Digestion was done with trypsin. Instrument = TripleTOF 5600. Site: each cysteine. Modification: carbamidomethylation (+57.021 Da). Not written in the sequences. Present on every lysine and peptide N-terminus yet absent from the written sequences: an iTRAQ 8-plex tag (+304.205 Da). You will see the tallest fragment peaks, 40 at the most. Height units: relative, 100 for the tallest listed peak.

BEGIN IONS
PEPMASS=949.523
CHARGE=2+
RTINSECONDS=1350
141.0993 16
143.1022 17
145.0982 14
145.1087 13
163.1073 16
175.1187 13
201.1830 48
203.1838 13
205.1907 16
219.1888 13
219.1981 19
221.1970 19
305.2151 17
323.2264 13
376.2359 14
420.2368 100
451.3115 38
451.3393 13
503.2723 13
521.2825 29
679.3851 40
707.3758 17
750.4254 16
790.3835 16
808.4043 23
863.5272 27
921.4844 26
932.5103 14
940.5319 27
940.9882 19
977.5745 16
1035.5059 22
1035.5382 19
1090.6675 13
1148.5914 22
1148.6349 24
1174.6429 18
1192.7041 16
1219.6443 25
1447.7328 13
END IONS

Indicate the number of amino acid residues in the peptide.
Residues: 11.

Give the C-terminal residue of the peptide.
K, lysine.

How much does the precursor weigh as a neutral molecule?
It is 1897.031 Da, since (m/z − 1.00728) × 2 gives that value.

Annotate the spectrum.
451.3115: y1 +K
750.4254: y4 +ANN
863.5272: y5 +L
977.5745: y6 +N
1090.6675: y7 +I
420.2368: b1 +D
521.2825: b2 +T
707.3758: b3 +W
808.4043: b4 +T
921.4844: b5 +I
1035.5382: b6 +N
1148.6349: b7 +L
1219.6443: b8 +A
1447.7328: b10 +NN
1174.6429: y8-NH3
503.2723: b2-H2O
790.3835: b4-H2O
679.3851: a3
940.5319: p-H2O^2+

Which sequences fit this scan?
DTWTINLANNK
Estimated confidence: 99%
Runners-up: none

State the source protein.
Leucine-rich repeat-containing N-terminal plant-type domain-containing protein (Ahy_B03g062142, A0A444ZT36), residues 245 to 255; number of other genes with the same peptide: 1.